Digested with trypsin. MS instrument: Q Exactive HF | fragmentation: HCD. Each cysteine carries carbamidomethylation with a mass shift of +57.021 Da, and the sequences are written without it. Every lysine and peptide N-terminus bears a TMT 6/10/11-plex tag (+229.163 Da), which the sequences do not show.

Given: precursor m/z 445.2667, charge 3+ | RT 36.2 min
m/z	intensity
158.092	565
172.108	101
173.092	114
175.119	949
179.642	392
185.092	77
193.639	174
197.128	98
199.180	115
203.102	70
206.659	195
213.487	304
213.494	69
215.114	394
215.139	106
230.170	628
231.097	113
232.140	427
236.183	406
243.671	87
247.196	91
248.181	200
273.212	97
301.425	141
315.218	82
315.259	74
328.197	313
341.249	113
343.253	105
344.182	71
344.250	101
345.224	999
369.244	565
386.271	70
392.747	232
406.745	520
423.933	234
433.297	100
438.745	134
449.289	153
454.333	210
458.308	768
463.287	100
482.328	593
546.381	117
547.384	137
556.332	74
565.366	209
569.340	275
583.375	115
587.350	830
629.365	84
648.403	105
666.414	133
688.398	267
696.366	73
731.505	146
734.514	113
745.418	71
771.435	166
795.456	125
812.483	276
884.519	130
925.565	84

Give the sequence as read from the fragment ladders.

Precursor m/z 445.2667 at 3+ works out to 1332.778 Da neutral mass.

y ladder, read from the C-terminal end, beginning with water plus a proton (19.018):
y1 175.119: +156.101 = R
y2 232.140: +57.021 = G
y3 345.224: +113.084 = L/I
y4 458.308: +113.084 = L/I
y5 587.350: +129.042 = E
y6 688.398: +101.048 = T
Beyond the last y ion, up to the whole peptide (MH+): 645.39 = a gap (residues unknown)

Reading, N- to C-terminus: <gap 645.39>TELLGR (unresolved stretches are given as masses). L = Leu or Ile.

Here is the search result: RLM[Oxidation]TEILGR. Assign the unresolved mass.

[TMT6plex]-RLM[Oxidation] weighs 645.384, for the gap of 645.39.
Peptide mass: 1332.775 Da (calculated).

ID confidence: near certain, 99%
Ions assigned: 158.092 y1-NH3, 175.119 y1, 193.639 b1(2+), 203.102 int(TE-CO), 215.114 y2-NH3, 230.170 cleaved tag, 231.097 int(TE), 232.140 y2, 328.197 y3-NH3, 344.182 int(TEI), 345.224 y3, 386.271 b1, 423.933 prec-CH4SO(3+), 438.745 b5(2+), 458.308 y4, 482.328 b2-NH3, 569.340 y5-H2O, 587.350 y5, 629.365 b3-NH3, 688.398 y6, 771.435 y7-CH4SO, 812.483 b5-CH4SO, 884.519 y8-CH4SO, 925.565 b6-CH4SO